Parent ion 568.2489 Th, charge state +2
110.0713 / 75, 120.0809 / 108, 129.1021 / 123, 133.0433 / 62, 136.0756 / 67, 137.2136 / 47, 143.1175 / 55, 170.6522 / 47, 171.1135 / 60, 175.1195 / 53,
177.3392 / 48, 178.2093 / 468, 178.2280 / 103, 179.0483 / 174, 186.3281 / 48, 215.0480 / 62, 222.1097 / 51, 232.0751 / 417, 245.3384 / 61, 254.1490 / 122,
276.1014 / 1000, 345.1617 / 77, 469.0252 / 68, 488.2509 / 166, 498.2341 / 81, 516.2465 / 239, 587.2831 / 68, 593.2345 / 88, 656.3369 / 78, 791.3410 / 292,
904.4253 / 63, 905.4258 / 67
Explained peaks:
- y1 +C[+57.0215], 179.05
- y2 +P, 276.10
- y5 +GPY, 593.23
- y7 +PT, 791.34
- y8 +I, 904.43
- b2 +AC[+57.0215], 232.08
- b3 +I, 345.16
- internal PTGPY, 516.25
- C(cam) immonium, 133.04
- Y immonium, 136.08
- y8 iso1, 905.43
Proposed peptides: {"AC[+57.0215]IPTGPYPC[+57.0215]": 0.99}
Mods: carbamidomethylation on C2 and carbamidomethylation on C10
Elemental formula: C49H74N12O15S2
Calculated monoisotopic mass: 1134.4838 Da
Precursor mass error: -0.5 ppm
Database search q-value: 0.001
Cleavage: one end was not made by the enzyme
Order not shown by the fragments: A1-C2, P4-T5, G6-Y8

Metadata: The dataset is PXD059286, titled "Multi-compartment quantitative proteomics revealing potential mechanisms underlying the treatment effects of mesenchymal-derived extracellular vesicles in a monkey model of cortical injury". This sample is of Macaca mulatta origin. Experimental condition: material: depleted plasma; health: cortical injury of primary motor cortex; time: 14 days after injury (before second infusion). Proteins were cut into peptides with trypsin. These are HCD spectra acquired on Orbitrap Fusion Lumos.